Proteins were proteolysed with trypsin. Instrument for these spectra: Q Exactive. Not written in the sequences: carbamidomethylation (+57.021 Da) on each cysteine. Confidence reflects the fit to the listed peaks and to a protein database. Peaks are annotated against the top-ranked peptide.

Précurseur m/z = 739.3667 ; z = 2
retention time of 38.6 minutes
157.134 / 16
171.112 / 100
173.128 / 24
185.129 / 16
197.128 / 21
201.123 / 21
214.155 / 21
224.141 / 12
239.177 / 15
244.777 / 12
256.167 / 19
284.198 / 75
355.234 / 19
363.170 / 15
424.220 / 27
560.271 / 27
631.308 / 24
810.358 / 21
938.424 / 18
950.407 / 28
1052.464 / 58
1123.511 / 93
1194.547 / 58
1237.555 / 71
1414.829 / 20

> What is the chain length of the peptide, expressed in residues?
It has 14 residues.

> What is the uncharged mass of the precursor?
(m/z − 1.00728) × 2 = 1476.719 Da.

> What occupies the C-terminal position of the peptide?
Lysine, symbol K.

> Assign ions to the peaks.
424.22 = y4, 810.36 = y7 +EQE, 938.42 = y8 +Q, 1052.46 = y9 +N, 1123.51 = y10 +A, 1194.55 = y11 +A, 171.11 = b2 +AV, 284.20 = b3 +L, 355.23 = b4 +A, 157.13 = int(LA-CO), 185.13 = int(LA), 256.17 = int(LAA)

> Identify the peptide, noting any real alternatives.
AVLAANQEQEGGYK
Est. probability: 99%